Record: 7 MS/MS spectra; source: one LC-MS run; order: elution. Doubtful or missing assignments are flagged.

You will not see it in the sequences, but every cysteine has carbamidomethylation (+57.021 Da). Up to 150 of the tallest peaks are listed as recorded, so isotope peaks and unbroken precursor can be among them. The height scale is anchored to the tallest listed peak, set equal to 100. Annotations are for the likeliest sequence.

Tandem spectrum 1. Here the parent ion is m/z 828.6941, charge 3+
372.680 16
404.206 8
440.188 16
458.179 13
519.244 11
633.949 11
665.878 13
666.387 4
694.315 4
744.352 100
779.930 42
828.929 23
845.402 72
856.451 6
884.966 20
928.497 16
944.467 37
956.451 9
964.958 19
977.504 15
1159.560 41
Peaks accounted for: 744.35: y6, 845.40: y7, 1159.56: y10, 944.47: y8, 964.96: y18-H3PO4²⁺, 372.68: y6²⁺, 440.19: b5-H2O, 519.24: y4
Call: QGGSQPSSFS(ph)PGQSQVTPQDQEK, probability 65%; QGGSQPSS(ph)FSPGQSQVTPQDQEK, probability 15%; QGGSQPS(ph)SFSPGQSQVTPQDQEK, probability 5%
The peaks do not settle the modification site.
Observed mass: 2483.060 Da

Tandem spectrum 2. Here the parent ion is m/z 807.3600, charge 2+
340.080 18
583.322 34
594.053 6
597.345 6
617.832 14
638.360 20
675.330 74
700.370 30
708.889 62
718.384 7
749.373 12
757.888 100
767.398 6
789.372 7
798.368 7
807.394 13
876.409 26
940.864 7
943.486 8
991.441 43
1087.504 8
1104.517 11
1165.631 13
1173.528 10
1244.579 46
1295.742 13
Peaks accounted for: 675.33: y6, 1244.58: y12-H3PO4, 991.44: y9, 876.41: y8, 1104.52: y10, 1173.53: y11-H3PO4, 1087.50: y10-NH3, 789.37: y7
Call: ASLAS(ph)LDSNPSTNEK, probability 95%
Modifications: phosphorylation on S5
Calculated mass: 1612.6982 Da
Mass error: +4.5 ppm
Share of listed intensity explained: 37%
Observed mass: 1612.705 Da

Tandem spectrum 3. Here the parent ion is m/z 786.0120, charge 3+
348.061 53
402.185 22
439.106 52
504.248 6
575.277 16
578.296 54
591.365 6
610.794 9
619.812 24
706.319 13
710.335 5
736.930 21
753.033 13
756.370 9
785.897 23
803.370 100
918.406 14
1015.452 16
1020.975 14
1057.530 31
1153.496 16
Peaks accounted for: 803.37: y7, 402.19: y7²⁺, 1015.45: y9, 575.28: y5, 918.41: y8, 706.32: y6, 756.37: b7-NH3, 504.25: y4
Call: QAPPHIELSNSS(ph)PDPMAEAER, probability 60%; QAPPHIELSNS(ph)SPDPMAEAER, probability 15%; QAPPHIELS(ph)NSSPDPMAEAER, probability 10%
The peaks do not settle the modification site.
Observed mass: 2355.014 Da

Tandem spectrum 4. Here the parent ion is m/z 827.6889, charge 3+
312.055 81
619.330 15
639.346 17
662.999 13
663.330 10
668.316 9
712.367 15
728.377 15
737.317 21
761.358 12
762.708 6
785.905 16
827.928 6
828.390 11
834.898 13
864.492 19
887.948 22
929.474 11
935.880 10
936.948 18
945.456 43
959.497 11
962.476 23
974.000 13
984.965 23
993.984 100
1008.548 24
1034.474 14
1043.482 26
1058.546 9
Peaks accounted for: 993.98: y19-H3PO4²⁺, 945.46: y9-NH3, 1008.55: y11-H3PO4, 962.48: y9, 887.95: y17-H3PO4²⁺, 737.32: y7, 864.49: y9-H3PO4, 936.95: y17²⁺, 639.35: y7-H3PO4, 785.91: y15-H3PO4²⁺, 619.33: y13-H3PO4²⁺, 712.37: y14-H3PO4²⁺, 1034.47: y19-NH3²⁺, 834.90: y15²⁺, 761.36: y14²⁺, 668.32: y13²⁺
Call: AASS(ph)PDGFFWTQGSPKPGTAS(ph)PK, probability 65%; AAS(ph)SPDGFFWTQGSPKPGTAS(ph)PK, probability 15%; AASS(ph)PDGFFWTQGSPKPGT(ph)ASPK, probability 5%
The peaks do not settle the modification site.
Observed mass: 2480.045 Da

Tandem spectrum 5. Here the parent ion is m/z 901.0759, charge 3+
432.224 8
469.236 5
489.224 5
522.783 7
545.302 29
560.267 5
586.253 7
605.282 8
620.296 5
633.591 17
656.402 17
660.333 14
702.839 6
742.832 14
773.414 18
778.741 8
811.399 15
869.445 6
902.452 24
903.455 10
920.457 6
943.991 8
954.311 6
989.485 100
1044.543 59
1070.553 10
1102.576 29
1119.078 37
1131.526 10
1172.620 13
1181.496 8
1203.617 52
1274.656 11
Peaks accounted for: 989.49: y9, 1203.62: y11, 545.30: y5, 1102.58: y10, 773.41: y7, 660.33: y6, 1274.66: y12, 432.22: y4, 620.30: b7-H3PO4
Call: DGPPS(ph)ALGS(ph)RESLATLSELDLGAER, probability 40%; DGPPS(ph)ALGSRES(ph)LATLSELDLGAER, probability 30%; DGPPSALGS(ph)RES(ph)LATLSELDLGAER, probability 20%
The peaks do not settle the modification site.
Observed mass: 2700.206 Da

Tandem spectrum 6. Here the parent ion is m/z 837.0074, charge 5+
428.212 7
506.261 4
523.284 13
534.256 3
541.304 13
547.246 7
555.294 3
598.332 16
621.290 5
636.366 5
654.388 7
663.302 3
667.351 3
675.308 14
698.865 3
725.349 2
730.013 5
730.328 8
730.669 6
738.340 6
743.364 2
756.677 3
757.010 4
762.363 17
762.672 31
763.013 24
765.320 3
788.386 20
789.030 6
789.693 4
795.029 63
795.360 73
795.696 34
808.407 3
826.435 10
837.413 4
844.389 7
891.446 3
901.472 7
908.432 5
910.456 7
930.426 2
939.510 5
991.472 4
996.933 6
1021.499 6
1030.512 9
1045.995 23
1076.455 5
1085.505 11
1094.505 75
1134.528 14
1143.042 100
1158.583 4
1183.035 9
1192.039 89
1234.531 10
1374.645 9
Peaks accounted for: 1143.04: y21-H3PO4²⁺, 1192.04: y21²⁺, 1094.51: y20-H3PO4²⁺, 795.36: y21³⁺ 13C, 795.03: y21³⁺, 795.70: y21³⁺ 13C2, 762.67: y20³⁺, 763.01: y20³⁺ 13C, 1046.00: y19-H3PO4²⁺, 598.33: y5, 1134.53: y20-H2O²⁺, 523.28: b5-H2O, 541.30: b5, 826.44: b8, 1234.53: y11, 1183.04: y21-H2O²⁺, 730.33: y19³⁺, 428.21: b4, 654.39: b6, 738.34: y13²⁺, 996.93: y17²⁺, 621.29: int. PPPVDD, 939.51: b9, 1076.46: y9, 636.37: b6-H2O, 506.26: int. PPPVD, 808.41: b8-H2O, 891.45: y8-H3PO4, 667.35: y6-H3PO4, 765.32: y6, 930.43: y16-H2O²⁺
Call: EALNIIGDISTSTVSTPVPPPVDDTWLQSASSHS(ph)PTPQR, probability 85%
Modifications: phosphorylation on S34
Calculated mass: 4180.0002 Da
Mass error: +0.1 ppm
Share of listed intensity explained: 79%
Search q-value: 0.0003
Observed mass: 4180.001 Da

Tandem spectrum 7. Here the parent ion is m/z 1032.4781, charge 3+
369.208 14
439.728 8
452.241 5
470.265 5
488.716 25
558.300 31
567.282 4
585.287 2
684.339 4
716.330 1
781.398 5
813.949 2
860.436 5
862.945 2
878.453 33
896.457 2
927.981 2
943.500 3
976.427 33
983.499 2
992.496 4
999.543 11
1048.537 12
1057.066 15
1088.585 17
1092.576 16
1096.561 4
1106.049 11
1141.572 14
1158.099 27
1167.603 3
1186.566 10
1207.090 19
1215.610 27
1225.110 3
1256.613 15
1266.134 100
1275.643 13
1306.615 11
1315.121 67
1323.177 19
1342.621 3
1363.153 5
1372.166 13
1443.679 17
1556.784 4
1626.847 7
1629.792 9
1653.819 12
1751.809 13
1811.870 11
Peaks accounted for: 1315.12: y25-H3PO4²⁺, 878.45: y10-H3PO4, 976.43: y10, 558.30: y6, 488.72: y10²⁺, 1207.09: y23-H3PO4²⁺, 1088.59: y12-H3PO4, 369.21: b4, 1141.57: y22-H3PO4²⁺, 1048.54: y20-H3PO4²⁺, 1106.05: y21-H3PO4²⁺, 1811.87: b17-H3PO4, 1186.57: y12, 1629.79: b15, 439.73: y10-H3PO4²⁺, 781.40: y9-H3PO4, 470.27: b5, 567.28: b6-H2O, 684.34: y8-H3PO4, 585.29: b6, 716.33: b7
Call: (ac)-AAAITDMADLEELSRLS(ph)PLPPGS(ph)PGSAAR, probability 80%; (ac)-AAAITDMADLEELS(ph)RLSPLPPGS(ph)PGSAAR, probability 10%
The peaks do not settle the modification site.
Observed mass: 3094.412 Da

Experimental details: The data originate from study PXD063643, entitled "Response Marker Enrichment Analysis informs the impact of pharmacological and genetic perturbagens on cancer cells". The sample material stems from Homo sapiens. Cells lysed in urea buffer, digested with trypsin beads, desalted on C18 plus carbon tips, phosphopeptides enriched with TiO2; label-free LC-MS/MS on a Q Exactive. Cleaved with trypsin. Data acquired on Q Exactive.